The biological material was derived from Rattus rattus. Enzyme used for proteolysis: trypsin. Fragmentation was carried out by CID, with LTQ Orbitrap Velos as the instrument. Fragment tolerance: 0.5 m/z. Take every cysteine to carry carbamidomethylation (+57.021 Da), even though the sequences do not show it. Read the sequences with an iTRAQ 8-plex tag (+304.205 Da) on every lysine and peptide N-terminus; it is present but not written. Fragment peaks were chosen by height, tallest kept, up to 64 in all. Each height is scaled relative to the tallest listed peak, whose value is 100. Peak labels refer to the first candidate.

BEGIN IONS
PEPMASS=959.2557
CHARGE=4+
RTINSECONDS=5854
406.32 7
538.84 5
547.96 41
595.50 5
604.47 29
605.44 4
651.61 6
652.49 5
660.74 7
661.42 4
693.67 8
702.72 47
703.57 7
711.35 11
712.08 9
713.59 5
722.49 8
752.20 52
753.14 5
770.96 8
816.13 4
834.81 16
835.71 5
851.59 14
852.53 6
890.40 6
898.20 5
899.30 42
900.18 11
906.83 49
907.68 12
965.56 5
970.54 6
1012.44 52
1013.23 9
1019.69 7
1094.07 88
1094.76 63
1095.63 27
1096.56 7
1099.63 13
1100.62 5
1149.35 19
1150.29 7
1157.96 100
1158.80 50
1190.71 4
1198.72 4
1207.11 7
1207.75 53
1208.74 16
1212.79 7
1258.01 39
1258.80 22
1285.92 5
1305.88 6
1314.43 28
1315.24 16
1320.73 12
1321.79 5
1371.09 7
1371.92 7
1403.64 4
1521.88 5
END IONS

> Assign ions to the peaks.
713.59 = y6 | 970.54 = y8 | 1099.63 = y9 | 1212.79 = y10 | 834.81 = y14 2+ | 899.30 = y15 2+ | 1012.44 = y17 2+ | 1094.07 = y18 2+ | 1157.96 = y19 2+ | 1258.01 = y21 2+ | 1314.43 = y22 2+ | 1371.09 = y23 2+ | 406.32 = b1 | 651.61 = b4 | 722.49 = b5 | 851.59 = b6 | 965.56 = b7 | 1094.76 = b8 | 547.96 = b8 2+ | 1207.75 = b9 | 604.47 = b9 2+ | 1320.73 = b10 | 906.83 = b14 2+ | 1019.69 = b16 2+ | 1521.88 = y13-H2O | 1190.71 = b9-NH3 | 852.53 = b6 isotope | 1095.63 = b8 isotope | 1100.62 = y9 isotope | 1208.74 = b9 isotope | 1321.79 = b10 isotope

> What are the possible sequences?
TTGSAENEILTVQYLLEQITLIEEQSNSLHR 99%

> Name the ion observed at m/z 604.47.
The peak at m/z 604.47 is b9 2+: the first 9 residues (TTGSAENEI), charge 2+.

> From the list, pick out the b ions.
b1, b4, b5, b6, b7, b8, b9, b10, b14 and b16.

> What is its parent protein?
Endoplasmic reticulum metallopeptidase 1 (Ermp1, Q6UPR8, Rattus norvegicus), residues 120 to 150; it is shared, with other genes numbering 1.

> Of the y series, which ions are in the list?
y6, y8, y9, y10, y14, y15, y17, y18, y19, y21, y22 and y23.